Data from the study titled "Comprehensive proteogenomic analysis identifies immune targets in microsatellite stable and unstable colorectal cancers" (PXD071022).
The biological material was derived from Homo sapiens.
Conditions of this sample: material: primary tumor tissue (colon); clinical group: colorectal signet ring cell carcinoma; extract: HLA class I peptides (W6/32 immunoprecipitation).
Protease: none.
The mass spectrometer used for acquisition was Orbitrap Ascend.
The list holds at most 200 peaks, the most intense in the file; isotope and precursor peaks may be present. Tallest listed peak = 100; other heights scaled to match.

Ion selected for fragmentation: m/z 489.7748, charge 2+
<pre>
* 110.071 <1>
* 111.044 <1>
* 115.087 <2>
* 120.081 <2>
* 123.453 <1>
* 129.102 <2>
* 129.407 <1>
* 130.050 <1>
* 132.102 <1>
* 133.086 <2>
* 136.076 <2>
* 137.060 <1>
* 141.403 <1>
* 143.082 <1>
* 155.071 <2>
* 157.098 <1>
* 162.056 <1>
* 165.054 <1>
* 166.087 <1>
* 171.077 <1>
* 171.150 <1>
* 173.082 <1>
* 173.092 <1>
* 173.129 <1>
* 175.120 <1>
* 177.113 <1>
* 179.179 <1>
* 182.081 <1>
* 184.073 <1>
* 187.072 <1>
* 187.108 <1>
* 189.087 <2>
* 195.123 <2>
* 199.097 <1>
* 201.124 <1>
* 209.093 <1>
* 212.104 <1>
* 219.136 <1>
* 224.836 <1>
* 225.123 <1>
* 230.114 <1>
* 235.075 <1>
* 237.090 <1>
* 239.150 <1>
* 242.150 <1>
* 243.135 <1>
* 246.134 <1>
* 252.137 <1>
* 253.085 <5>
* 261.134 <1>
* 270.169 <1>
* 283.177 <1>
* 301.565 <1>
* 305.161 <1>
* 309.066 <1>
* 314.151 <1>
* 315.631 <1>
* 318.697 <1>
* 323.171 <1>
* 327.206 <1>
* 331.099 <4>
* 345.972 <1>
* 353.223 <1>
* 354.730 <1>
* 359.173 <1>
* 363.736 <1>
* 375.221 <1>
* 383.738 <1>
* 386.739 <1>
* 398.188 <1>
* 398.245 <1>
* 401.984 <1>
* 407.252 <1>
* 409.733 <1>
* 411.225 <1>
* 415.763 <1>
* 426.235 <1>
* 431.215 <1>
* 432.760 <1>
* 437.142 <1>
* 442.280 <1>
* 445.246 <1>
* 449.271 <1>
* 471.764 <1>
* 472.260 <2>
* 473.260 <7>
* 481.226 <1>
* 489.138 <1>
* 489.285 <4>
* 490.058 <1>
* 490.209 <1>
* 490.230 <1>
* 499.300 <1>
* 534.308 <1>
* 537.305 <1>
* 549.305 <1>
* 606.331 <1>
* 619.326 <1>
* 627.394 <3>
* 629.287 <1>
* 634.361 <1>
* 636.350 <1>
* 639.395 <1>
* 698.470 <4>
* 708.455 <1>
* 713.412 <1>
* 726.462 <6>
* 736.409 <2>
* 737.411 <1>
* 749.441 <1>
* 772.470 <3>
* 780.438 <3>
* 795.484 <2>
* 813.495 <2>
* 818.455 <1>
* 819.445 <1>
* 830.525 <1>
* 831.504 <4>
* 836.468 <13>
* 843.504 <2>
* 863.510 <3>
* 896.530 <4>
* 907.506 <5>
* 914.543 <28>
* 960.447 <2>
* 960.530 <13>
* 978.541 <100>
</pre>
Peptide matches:
* AASLRKVSM(+15.99) (99%)
Formula: C40H75N13O13S
Calculated monoisotopic mass: 977.5328 Da
Precursor error: +2.3 ppm
Bonds covered: 8 of 8
Protein: eIF5-mimic protein 2 (BZW1, Q7L1Q6)
Residues whose order the peaks leave open: none
Peak annotations:
y2 253.085
y5 636.350
y6 749.441
y6++ 375.221
y7 836.468
y8 907.506
b2 143.082
b3 230.114
b5 499.300
b6 627.394
b7 726.462
b7++ 363.736
b8 813.495
b8++ 407.252
y2-CH4SO 189.087
y2-H2O 235.075
y5-NH3 619.326
y7-CH4SO 772.470
y7-H2O 818.455
y7-NH3 819.445
y7-H2O++ 409.733
y8-CH4SO 843.504
y8-H2O++ 445.246
b3-H2O 212.104
b7-H2O 708.455
b7-H2O++ 354.730
b8-H2O 795.484
b8-H2O++ 398.245
a2 115.087
a7 698.470
prec 978.541